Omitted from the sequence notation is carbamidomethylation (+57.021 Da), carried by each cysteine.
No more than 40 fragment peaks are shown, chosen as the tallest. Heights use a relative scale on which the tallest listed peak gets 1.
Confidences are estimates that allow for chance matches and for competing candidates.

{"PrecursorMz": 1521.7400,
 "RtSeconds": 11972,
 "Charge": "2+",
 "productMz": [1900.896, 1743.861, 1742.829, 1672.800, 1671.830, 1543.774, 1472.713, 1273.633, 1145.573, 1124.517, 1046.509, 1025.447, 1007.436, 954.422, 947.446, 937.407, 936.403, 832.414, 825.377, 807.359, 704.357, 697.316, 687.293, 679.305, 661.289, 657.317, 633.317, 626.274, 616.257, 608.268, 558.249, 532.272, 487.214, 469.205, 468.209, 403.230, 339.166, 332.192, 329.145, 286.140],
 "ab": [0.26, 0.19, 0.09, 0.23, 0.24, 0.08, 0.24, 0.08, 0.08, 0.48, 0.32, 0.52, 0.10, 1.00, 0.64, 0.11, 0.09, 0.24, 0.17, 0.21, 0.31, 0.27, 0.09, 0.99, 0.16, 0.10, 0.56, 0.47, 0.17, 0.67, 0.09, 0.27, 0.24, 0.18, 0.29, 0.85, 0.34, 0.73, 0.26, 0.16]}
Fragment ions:
332.192 → y3
403.230 → y4
532.272 → y5
633.317 → y6
704.357 → y7
832.414 → y8
947.446 → y9
1046.509 → y10
1145.573 → y11
1273.633 → y12
1472.713 → y14
1543.774 → y15
1671.830 → y17
339.166 → b3-H2O
468.209 → b4-H2O
626.274 → b6-H2O
697.316 → b7-H2O
825.377 → b8-H2O
954.422 → b9-H2O
1025.447 → b10-H2O
1124.517 → b11-H2O
286.140 → int VEG
329.145 → int AQE
Likeliest peptide: Q[Deamidated]QVEGTAQEAVSAAGAAAQQVVDQATEAGQK
P(correct): 55%
Could also be: QQVEGTAQEAVSAAGAAAQQVVDQATEAGQK isolated at M+1 [30%]; something unlisted [15%]
From protein: Adipogenesis regulatory factor (ADIRF, Q15847)
Organism: Homo sapiens

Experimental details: This one is from Homo sapiens. Proteome characterization of gland-confined prostate tumours and adjacent non-malignant prostate tissue from formalin-fixed paraffin-embedded radical prostatectomy specimens. Each sample was quantified against a spiked-in Super-SILAC standard and fractionated by strong anion exchange; this part holds five samples of six fractions each. Recorded for this sample: material: prostate tissue, formalin-fixed paraffin-embedded; method: Super-SILAC spike-in standard, SAX fractionation, Q Exactive; extract: whole cell protein extract, FASP digest. The protease used was trypsin. The spectra were recorded with HCD fragmentation.